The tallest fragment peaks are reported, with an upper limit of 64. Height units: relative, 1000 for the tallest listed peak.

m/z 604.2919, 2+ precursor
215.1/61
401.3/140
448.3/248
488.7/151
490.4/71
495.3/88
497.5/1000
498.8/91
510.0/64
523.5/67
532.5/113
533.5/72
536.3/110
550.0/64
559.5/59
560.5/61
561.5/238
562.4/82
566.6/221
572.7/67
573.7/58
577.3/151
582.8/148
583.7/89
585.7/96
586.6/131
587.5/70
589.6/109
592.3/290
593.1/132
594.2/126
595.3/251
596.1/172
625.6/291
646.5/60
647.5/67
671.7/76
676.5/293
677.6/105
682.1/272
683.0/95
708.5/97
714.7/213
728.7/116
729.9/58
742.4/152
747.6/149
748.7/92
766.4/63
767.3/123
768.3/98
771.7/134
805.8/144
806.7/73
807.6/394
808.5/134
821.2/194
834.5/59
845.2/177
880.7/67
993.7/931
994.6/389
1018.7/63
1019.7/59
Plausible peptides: {"TLWMDADTVR": 0.98}
Formula: C52H82N14O17S; Theoretical neutral mass: 1206.5703 Da; Matched intensity: 42%; Cleavages seen: 5 of 9; From protein: Rubisco LSMT substrate-binding domain-containing protein (SELMODRAFT_119151, D8SL31); Protein positions: 41-50; Taxon: Selaginella moellendorffii; Observed mass: 1206.569 Da; Order not fixed by the main ion series: T1-L2, D7-R10
Assigned peaks:
215.1/61 (b2)
401.3/140 (b3)
448.3/248 (?)
488.7/151 (?)
490.4/71 (y4)
495.3/88 (?)
497.5/1000 (y8++)
498.8/91 (?)
510.0/64 (?)
523.5/67 (?)
532.5/113 (b4)
533.5/72 (?)
536.3/110 (?)
550.0/64 (?)
559.5/59 (?)
560.5/61 (?)
561.5/238 (y5)
562.4/82 (y5 isotope)
566.6/221 (?)
572.7/67 (?)
573.7/58 (?)
577.3/151 (?)
582.8/148 (?)
583.7/89 (?)
585.7/96 (?)
586.6/131 (?)
587.5/70 (?)
589.6/109 (?)
592.3/290 (?)
593.1/132 (?)
594.2/126 (?)
595.3/251 (parent-H2O++)
596.1/172 (?)
625.6/291 (?)
646.5/60 (?)
647.5/67 (b5)
671.7/76 (?)
676.5/293 (y6)
677.6/105 (y6 isotope)
682.1/272 (?)
683.0/95 (?)
708.5/97 (?)
714.7/213 (?)
728.7/116 (?)
729.9/58 (?)
742.4/152 (?)
747.6/149 (?)
748.7/92 (?)
766.4/63 (?)
767.3/123 (?)
768.3/98 (?)
771.7/134 (?)
805.8/144 (?)
806.7/73 (?)
807.6/394 (y7)
808.5/134 (y7 isotope)
821.2/194 (?)
834.5/59 (?)
845.2/177 (?)
880.7/67 (?)
993.7/931 (y8)
994.6/389 (y8 isotope)
1018.7/63 (?)
1019.7/59 (?)

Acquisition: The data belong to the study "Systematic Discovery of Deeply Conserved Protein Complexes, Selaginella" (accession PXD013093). The sample comes from Selaginella moellendorffii. Native extract in Tris/NaCl/NP40 buffer; SEC or triple-column ion exchange (PolyWax, PolyWax, PolyCAT) HPLC fractionation; SP3 or ultrafiltration buffer exchange, reduction/alkylation, trypsin digest, C18 desalting; 75 min data-dependent LC-MS/MS on Orbitrap Fusion/Lumos. The sample: run type: fraction series; material: green tissue; extract: native protein extract, size exclusion chromatography; fraction: SEC fraction 26. The protease here was trypsin. Acquired on Orbitrap Fusion Lumos. Low-resolution MS/MS; allow 0.5 m/z on fragment masses.